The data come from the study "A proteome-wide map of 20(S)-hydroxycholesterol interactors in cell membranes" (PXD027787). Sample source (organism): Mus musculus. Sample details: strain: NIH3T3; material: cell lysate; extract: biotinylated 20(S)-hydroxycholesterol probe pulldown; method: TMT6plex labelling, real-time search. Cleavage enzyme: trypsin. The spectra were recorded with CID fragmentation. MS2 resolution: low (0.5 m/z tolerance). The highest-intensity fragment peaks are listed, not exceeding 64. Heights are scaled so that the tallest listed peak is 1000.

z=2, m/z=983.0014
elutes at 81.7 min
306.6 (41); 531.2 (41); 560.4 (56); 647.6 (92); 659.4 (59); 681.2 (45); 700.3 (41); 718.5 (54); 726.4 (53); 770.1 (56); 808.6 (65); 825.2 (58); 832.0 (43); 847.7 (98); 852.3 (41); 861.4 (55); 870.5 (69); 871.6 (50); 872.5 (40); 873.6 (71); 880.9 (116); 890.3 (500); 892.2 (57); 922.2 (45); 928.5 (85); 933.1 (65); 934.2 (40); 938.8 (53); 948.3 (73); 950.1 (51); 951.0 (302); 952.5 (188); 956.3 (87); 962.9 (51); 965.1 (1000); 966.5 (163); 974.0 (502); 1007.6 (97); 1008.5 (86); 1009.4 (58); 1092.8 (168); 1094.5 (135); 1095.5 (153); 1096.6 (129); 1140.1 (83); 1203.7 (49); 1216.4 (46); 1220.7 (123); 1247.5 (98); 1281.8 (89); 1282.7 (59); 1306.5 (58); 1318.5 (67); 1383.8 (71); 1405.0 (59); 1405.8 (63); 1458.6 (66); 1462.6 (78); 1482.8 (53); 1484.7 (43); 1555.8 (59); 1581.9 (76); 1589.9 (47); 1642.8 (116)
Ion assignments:
531.2: b4+
560.4: y3+
647.6: y4+
718.5: y5+
847.7: y6+
873.6: b7+
974.0: prec-H2O++
1092.8: y9+
1203.7: y10-NH3+
1220.7: y10+
1247.5: b11+
1318.5: b12+
1405.8: b13+
1458.6: b14-H2O+
1581.9: y13+
1589.9: b15+
Possible identities: {"FHVM(+15.99)DVQGSTEASAIK(+229.16)": "highly likely"}
Modified residues: oxidation on M4 and a TMT 6/10/11-plex tag on K16; Elemental formula: C82[13C]4H138N21[15N]O28S; Precursor error: +0.3 ppm; Bond coverage: 9 of 15; Measured neutral mass: 1963.988 Da; Order taken from the database: F1-V3, D5-V6, G8-T10, A14-I15